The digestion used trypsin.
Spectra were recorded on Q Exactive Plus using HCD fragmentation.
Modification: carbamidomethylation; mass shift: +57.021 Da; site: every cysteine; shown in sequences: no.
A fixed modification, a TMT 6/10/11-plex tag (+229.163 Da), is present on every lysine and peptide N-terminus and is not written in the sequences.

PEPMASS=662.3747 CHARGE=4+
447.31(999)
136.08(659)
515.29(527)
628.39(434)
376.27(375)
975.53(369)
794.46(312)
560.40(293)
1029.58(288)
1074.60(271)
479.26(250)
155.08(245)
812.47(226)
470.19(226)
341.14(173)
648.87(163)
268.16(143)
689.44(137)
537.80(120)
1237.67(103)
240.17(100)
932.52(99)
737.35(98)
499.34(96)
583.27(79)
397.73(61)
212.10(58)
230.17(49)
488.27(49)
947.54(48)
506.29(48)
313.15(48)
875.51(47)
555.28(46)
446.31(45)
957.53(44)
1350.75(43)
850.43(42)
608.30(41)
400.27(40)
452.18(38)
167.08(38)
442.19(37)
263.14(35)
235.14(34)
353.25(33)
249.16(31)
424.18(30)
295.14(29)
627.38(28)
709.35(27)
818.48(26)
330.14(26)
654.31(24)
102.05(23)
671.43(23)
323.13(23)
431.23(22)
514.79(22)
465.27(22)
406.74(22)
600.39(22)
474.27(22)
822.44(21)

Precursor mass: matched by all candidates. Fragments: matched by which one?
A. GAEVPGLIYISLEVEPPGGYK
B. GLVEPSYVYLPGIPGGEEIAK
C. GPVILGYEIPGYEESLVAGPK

GLVEPSYVYLPGIPGGEEIAK (B). b and y ions with a match: 1 for A, 18 for B and 1 for C.

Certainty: 99%
Ions assigned: 102.05: immonium E, 136.08: immonium Y, 155.08: int PG, 212.10: int PGG, 230.17: whole tag, 235.14: int YV-CO, 263.14: int YV, 268.16: int LPG, 341.14: int PGGE, 376.27: y(1), 400.27: b(2), 431.23: int YLPG, 447.31: y(2), 470.19: int PGGEE, 479.26: int PGIPGG, 499.34: b(3), 506.29: y(8)-H2O(2+), 515.29: y(8)(2+), 560.40: y(3), 583.27: int PGGEEI, 600.39: a(4), 628.39: b(4), 648.87: y(11)(2+), 671.43: y(4)-H2O, 689.44: y(4), 794.46: b(6)-H2O, 812.47: b(6), 818.48: y(5), 875.51: y(6), 932.52: y(7), 947.54: a(7), 957.53: b(7)-H2O, 975.53: b(7), 1029.58: y(8), 1074.60: b(8), 1237.67: b(9), 1350.75: b(10)